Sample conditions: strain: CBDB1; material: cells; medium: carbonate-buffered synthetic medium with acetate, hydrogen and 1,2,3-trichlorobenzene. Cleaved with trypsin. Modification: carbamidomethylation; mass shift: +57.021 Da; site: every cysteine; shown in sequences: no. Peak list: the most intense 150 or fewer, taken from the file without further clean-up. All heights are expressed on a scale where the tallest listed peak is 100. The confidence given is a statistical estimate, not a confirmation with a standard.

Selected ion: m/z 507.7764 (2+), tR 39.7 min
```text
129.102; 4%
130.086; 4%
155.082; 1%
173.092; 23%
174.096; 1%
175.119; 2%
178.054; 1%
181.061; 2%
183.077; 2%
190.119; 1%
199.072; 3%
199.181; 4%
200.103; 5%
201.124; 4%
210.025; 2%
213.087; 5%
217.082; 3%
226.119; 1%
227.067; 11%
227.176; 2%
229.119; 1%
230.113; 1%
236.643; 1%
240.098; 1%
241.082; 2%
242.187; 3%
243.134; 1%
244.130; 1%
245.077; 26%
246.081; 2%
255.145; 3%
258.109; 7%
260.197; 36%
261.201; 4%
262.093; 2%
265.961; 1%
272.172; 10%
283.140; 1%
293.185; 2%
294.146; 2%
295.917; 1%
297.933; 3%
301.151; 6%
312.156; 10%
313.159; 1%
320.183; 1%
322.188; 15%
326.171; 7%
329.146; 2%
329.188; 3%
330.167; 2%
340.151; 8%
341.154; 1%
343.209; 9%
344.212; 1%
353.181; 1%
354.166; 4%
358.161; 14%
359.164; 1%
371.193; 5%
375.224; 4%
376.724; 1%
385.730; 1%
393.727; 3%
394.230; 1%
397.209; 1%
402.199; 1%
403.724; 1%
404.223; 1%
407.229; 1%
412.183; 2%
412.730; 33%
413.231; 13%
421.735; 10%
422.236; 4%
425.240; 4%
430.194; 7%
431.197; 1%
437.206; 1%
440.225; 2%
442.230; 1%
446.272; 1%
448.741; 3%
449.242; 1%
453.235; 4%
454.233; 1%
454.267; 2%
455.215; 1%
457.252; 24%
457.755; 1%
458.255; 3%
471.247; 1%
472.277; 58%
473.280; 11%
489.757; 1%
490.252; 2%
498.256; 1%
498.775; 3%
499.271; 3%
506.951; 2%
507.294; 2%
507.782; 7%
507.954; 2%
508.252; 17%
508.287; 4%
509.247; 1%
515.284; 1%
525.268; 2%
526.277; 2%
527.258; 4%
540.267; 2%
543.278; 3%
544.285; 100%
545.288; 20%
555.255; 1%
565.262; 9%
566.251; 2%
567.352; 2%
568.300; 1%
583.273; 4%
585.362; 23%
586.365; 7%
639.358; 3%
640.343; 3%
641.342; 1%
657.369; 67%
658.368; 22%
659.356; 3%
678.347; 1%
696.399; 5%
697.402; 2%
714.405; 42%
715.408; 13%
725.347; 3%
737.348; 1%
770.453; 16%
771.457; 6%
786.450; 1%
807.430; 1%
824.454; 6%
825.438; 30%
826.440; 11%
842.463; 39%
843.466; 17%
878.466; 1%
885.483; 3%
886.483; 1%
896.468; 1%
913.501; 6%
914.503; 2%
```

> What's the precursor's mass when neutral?
1013.538 Da; that is (m/z − 1.00728) times 2.

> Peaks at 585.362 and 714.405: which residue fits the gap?
The gap amounts to 129.043; the matching residue is glutamate (E) at residue mass 129.043.

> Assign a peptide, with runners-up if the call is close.
1) TAQELPDLK [99%]

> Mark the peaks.
260.20: y2, 375.22: y3, 472.28: y4, 236.64: y4^2, 585.36: y5, 293.19: y5^2, 714.41: y6, 842.46: y7, 421.74: y7^2, 913.50: y8, 457.25: y8^2, 173.09: b2, 301.15: b3, 430.19: b4, 543.28: b5, 129.10: y1-H2O, 130.09: y1-NH3, 242.19: y2-H2O, 454.27: y4-H2O, 567.35: y5-H2O, 696.40: y6-H2O, 824.45: y7-H2O, 825.44: y7-NH3, 412.73: y7-H2O^2, 896.47: y8-NH3, 448.74: y8-NH3^2, 155.08: b2-H2O, 283.14: b3-H2O, 412.18: b4-H2O, 525.27: b5-H2O, 737.35: b7-H2O, 402.20: a4, 515.28: a5, 498.78: p-H2O^2, 200.10: internal AQ, 201.12: internal DL-CO, 213.09: internal PD, 229.12: internal DL, 230.11: internal QE-CO, 240.10: internal QE-H2O, 243.13: internal EL, 258.11: internal QE, 326.17: internal LPD, 329.15: internal AQE, 353.18: internal QEL-H2O, 371.19: internal QEL, 442.23: internal AQEL, 455.22: internal ELPD, 174.10: b2 isotope, 261.20: y2 isotope, 413.23: y7-H2O^2 isotope, 422.24: y7^2 isotope, 431.20: b4 isotope, 449.24: y8-NH3^2 isotope, 457.76: y8^2 isotope, 473.28: y4 isotope, 586.37: y5 isotope, 697.40: y6-H2O isotope, 715.41: y6 isotope, 826.44: y7-NH3 isotope, 843.47: y7 isotope, 914.50: y8 isotope
Probable co-eluting peptide: EDILSNAPR/2 at m/z 507.77, with 175.12: y1, 245.08: b2, 272.17: y2, 343.21: y3, 358.16: b3, 471.25: b4, 544.29: y5, 657.37: y6, 770.45: y7, 885.48: y8